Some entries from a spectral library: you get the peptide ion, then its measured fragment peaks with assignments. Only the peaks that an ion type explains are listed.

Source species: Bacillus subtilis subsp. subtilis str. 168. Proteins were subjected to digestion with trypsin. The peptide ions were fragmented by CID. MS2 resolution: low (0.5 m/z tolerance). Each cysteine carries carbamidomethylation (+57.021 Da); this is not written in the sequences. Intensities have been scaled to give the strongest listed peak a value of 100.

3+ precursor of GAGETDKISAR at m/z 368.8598
- 129.01 4.8 b2
- 333.19 3.1 y3
- 349.92 4.4 y10^3
- 395.85 4.4 y7^2
- 460.35 2.4 y8^2
- 479.87 3.5 y9-18^2
- 488.87 100.0 y9^2
Estimated probability: 0.99